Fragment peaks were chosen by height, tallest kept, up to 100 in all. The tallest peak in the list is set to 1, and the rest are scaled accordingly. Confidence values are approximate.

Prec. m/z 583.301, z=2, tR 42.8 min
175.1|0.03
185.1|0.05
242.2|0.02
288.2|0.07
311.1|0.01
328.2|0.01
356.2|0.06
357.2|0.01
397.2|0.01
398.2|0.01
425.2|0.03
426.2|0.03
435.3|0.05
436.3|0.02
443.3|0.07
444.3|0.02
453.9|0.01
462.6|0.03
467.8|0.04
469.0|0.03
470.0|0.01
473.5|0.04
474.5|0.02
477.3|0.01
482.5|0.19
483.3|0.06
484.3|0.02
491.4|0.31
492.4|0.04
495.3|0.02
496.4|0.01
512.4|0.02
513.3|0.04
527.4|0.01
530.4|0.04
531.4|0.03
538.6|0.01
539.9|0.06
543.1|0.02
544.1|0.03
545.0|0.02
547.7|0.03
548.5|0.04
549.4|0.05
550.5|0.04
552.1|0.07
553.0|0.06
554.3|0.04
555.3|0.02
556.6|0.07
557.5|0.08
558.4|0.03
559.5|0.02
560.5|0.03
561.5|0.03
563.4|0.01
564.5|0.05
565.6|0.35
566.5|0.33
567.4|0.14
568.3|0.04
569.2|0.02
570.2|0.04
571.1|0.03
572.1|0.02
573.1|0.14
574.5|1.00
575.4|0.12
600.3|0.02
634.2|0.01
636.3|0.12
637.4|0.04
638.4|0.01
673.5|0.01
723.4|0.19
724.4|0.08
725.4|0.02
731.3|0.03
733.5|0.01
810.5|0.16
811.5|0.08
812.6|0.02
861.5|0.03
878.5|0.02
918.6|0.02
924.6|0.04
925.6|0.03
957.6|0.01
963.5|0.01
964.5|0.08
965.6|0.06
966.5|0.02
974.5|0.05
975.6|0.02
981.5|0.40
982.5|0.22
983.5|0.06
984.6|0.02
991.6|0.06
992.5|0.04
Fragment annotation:
* 175.1 = y1
* 185.1 = b2
* 288.2 = y2
* 356.2 = b4
* 357.2 = b4 M+1
* 425.2 = b5-H2O
* 426.2 = b5-NH3
* 435.3 = y3
* 436.3 = y3 M+1
* 443.3 = b5
* 444.3 = b5 M+1
* 482.5 = y9-H2O²⁺
* 491.4 = y9²⁺
* 512.4 = b6-H2O
* 513.3 = b6-NH3
* 530.4 = b6
* 549.4 = y4
* 574.5 = prec-H2O²⁺
* 636.3 = y5
* 637.4 = y5 M+1
* 723.4 = y6
* 724.4 = y6 M+1
* 731.3 = b8
* 810.5 = y7
* 811.5 = y7 M+1
* 878.5 = b9
* 964.5 = y9-NH3
* 965.6 = y9-NH3 M+1
* 974.5 = b10-NH3
* 975.6 = b10-NH3 M+1
* 981.5 = y9
* 982.5 = y9 M+1
* 991.6 = b10
* 992.5 = b10 M+1
Peptide call: AIGNSSSNFLR (confidence 99%)
Modifications: none
Formula: C49H80N16O17
Observed mass: 1164.587 Da
Termini: one end was not made by the enzyme
Residues the ladder does not order: A1-I2, G3-N4

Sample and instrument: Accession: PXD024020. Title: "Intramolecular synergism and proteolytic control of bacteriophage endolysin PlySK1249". The study's record names Streptococcus agalactiae FSL S3-026 and Streptococcus dysgalactiae subsp. equisimilis SK1249. Cleavage enzyme: trypsin. Fragment masses are of low resolution, good to about 0.5 m/z.